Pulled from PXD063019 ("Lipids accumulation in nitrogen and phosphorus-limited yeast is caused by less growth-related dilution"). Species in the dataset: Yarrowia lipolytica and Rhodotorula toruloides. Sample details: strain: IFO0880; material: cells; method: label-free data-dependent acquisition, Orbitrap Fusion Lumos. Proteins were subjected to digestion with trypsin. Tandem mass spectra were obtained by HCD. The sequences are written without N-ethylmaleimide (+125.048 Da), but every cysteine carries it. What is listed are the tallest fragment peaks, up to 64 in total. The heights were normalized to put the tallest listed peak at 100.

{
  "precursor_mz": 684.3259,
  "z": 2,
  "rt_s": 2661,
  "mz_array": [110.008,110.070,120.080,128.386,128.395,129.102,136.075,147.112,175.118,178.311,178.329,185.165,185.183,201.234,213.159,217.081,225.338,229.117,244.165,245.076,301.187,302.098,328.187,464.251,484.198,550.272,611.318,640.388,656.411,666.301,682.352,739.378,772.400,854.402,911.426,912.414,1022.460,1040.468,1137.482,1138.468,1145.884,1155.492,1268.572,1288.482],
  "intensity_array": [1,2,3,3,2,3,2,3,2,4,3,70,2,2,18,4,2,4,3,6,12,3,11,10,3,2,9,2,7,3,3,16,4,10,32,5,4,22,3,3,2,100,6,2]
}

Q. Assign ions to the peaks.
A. y1+ +K at 147.11 | y2+ +P at 244.17 | y3+ +G at 301.19 | y4+ +Y at 464.25 | y5+ +F at 611.32 | y6+ +A at 682.35 | y7+ +G at 739.38 | y8+ +D at 854.40 | y9+ +G at 911.43 | y10+ +E at 1040.47 | y11+ +D at 1155.49 | y12+ +I at 1268.57 | b2+ +VI at 213.16 | b3+ +D at 328.19 | y1-H2O+ at 129.10 | y10-H2O+ at 1022.46 | y11-H2O+ at 1137.48 | y11-NH3+ at 1138.47 | a2+ at 185.17 | int(DE-CO) at 217.08 | int(ID) at 229.12 | int(DE) at 245.08 | int(DEG) at 302.10 | Imm-F at 120.08 | Imm-Y at 136.08

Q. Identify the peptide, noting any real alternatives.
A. VIDEGDGAFYGPK
Assignment confidence: 99%

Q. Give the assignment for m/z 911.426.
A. You are looking at y9+ at m/z 911.426, which corresponds to the last 9 residues (GDGAFYGPK), charge 1+.

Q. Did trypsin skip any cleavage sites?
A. Count: 0.